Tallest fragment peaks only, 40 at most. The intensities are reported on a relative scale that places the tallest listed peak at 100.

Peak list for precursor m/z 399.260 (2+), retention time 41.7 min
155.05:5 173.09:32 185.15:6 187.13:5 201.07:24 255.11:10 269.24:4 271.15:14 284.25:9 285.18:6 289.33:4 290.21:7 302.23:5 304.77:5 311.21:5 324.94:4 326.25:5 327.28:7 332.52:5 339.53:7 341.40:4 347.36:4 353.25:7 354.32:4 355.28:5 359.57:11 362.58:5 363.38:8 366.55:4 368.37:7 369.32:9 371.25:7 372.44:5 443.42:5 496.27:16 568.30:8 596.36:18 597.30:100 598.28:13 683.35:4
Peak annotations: 185.15: y1; 597.30: y5; 201.07: b2; 302.23: b3; 173.09: a2; 284.25: y2 or b3-H2O; 496.27: y4 or b5-H2O; 598.28: y5 13C
Suggested sequence: TVTIVVR(+10) (0.95)
Chemical formula: C29[13C]6H66N6[15N]4O10
Calculated mass: 796.5046 Da
Share of listed intensity explained: 50%
Backbone bonds with an ion: 3 of 6
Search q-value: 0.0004
Protein match: T-complex protein 1 subunit delta (CCT4, P50991)
Location: 385-391
Taxon: Homo sapiens
Measured neutral mass: 796.505 Da

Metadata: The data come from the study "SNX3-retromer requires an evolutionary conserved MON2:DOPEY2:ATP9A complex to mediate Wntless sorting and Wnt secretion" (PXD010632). The sample was obtained from Homo sapiens. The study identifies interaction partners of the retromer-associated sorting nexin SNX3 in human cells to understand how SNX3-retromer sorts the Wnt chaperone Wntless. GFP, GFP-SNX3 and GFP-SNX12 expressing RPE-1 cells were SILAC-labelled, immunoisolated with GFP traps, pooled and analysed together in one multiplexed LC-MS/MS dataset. The digesting enzyme was trypsin. These are CID spectra acquired on LTQ Orbitrap Velos. Expect fragment mass errors of up to 0.5 m/z.